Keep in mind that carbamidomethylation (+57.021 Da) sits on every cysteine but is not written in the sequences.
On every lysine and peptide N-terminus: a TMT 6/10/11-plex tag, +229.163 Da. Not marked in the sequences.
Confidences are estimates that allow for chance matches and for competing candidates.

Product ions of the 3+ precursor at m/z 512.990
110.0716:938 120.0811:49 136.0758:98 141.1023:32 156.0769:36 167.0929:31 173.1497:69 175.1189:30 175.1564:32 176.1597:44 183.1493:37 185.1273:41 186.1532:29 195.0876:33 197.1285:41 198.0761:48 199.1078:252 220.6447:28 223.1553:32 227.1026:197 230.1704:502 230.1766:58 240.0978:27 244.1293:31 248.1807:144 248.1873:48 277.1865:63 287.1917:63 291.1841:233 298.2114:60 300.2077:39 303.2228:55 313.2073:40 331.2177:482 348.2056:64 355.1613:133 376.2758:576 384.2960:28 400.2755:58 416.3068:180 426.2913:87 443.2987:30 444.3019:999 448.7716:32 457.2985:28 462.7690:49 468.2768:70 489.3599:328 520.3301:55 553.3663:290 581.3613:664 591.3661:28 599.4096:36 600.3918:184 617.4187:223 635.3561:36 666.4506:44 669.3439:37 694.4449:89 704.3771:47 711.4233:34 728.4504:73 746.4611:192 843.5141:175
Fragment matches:
* 444.30 = b2
* 110.07 = immonium H
* 581.36 = b3
* 376.28 = y1
* 230.17 = whole tag
* 331.22 = b1
* 489.36 = y2
* 553.37 = a3
* 199.11 = internal-PE-CO
* 291.18 = b3++
* 617.42 = y3
* 227.10 = internal-PE
* 746.46 = y4
* 600.39 = y3-NH3
* 416.31 = a2
* 843.51 = y5
* 355.16 = internal-PEQ
* 694.44 = b4
* 426.29 = b2-H2O
* 728.45 = y4-H2O
* 348.21 = internal-HLP
* 303.22 = a1
* 666.45 = a4
* 599.41 = y3-H2O
Candidates:
1. TIHLPEQLK, near certain, 99%
Mods: only the fixed ones
Elemental formula: C65[13C]8H123N15[15N]2O18
Monoisotopic mass: 1535.9441 Da
Intensity explained: 79%
Cleavages seen: 8 of 8
Organism: Homo sapiens
Precursor neutral mass: 1535.948 Da
Order taken from the database: none

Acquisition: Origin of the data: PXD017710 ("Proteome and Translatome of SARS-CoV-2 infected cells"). The origin of the sample is Homo sapiens. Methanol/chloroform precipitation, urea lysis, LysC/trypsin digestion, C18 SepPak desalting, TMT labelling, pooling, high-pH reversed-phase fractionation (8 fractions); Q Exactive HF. The sample: run type: fraction series; material: cells; fraction: 6. enzyme=trypsin. Tandem mass spectra were obtained on Q Exactive HF by means of HCD fragmentation.